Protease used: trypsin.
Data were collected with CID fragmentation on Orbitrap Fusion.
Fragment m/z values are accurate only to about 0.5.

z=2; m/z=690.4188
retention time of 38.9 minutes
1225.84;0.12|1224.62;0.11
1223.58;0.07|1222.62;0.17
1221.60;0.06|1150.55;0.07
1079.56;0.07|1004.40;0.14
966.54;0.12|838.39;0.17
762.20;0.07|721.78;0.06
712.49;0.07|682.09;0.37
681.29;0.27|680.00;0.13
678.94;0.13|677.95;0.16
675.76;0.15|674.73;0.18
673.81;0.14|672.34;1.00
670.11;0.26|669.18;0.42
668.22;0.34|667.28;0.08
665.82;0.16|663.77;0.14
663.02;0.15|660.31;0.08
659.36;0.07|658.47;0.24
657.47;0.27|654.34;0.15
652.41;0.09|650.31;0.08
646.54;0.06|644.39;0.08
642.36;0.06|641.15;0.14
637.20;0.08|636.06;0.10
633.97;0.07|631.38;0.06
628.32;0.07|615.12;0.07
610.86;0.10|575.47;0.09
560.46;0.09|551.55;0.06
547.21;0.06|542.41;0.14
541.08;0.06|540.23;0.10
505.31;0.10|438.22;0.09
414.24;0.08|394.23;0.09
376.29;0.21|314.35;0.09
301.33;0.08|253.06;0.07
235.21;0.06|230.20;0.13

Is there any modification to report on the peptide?
Yes, modified as follows: a TMT 6/10/11-plex tag on the N-terminus, acetylation on K4 and a TMT 6/10/11-plex tag on K7.

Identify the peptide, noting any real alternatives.
[TMT6plex]-ALQK[Acetyl]YEK[TMT6plex]
ID confidence: 99%

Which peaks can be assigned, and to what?
b1 = 301.33, y1 = 376.29, b2 = 414.24, b5^2 = 438.22, y2 = 505.31, y6^2 = 540.23, b3 = 542.41, y3-H2O = 650.31, y3 = 668.22, precursor-H2O^2 = 681.29, b4 = 712.49, y4 = 838.39, y5 = 966.54, b6 = 1004.40, y6 = 1079.56